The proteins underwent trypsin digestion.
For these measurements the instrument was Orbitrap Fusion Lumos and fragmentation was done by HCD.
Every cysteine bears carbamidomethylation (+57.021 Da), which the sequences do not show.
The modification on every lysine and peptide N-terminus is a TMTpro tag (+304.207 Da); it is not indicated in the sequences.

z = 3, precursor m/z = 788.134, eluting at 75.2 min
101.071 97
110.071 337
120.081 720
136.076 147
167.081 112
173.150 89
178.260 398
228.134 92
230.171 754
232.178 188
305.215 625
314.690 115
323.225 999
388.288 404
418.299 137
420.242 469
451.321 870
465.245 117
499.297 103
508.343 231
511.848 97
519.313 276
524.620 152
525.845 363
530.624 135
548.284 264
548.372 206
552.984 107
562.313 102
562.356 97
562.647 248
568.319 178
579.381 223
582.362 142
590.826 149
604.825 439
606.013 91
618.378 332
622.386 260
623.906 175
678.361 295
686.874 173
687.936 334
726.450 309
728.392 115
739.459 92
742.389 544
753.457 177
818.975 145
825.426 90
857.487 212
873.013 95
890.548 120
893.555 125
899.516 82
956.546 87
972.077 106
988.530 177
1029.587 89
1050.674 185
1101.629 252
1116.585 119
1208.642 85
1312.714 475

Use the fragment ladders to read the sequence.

A neutral mass of 2361.380 Da follows from the precursor at m/z 788.134 with charge 3+.

Series: y; read from: C-terminus; start: water plus a proton (19.018):
y1 451.321: +432.303 = K(+304.21)
y2 579.381: +128.060 = Q
y3 726.450: +147.069 = F
y4 857.487: +131.037 = M
y5 988.530: +131.043 = M
y6 1116.585: +128.055 = Q
y8 1312.714: +196.129 = possibly P + V (order not shown)
Mass difference, last y ion to MH+: 1049.67 = a gap, left open

b ions: N-terminus first, starting mass one proton (1.007):
b1 420.242: +419.235 = D with the terminal +304.21
b2 519.313: +99.071 = V
b3 618.378: +99.065 = V
b4 1050.674: +432.296 = K(+304.21)

These singly charged ions give only part of the sequence: DVVK[196.129]QMMFQK.

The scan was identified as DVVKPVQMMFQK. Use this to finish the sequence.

PV accounts for the 196.129 gap (calc. 196.121).
The whole peptide comes to 2361.373 Da, against 2361.380 measured.

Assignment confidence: 99%
Marked peaks:
| m/z | ion |
|---|---|
| 101.071 | imm. Q |
| 120.081 | imm. F |
| 305.215 | whole tag |
| 420.242 | b1 |
| 451.321 | y1 |
| 519.313 | b2 |
| 525.845 | b4^2 |
| 562.356 | y2-NH3 |
| 579.381 | y2 |
| 618.378 | b3 |
| 623.906 | b6^2 |
| 687.936 | b7^2 |
| 726.450 | y3 |
| 753.457 | b8^2 |
| 818.975 | b9^2 |
| 857.487 | y4 |
| 873.013 | y9^2 |
| 956.546 | b11^2 |
| 972.077 | y11^2 |
| 988.530 | y5 |
| 1050.674 | b4 |
| 1116.585 | y6 |
| 1312.714 | y8 |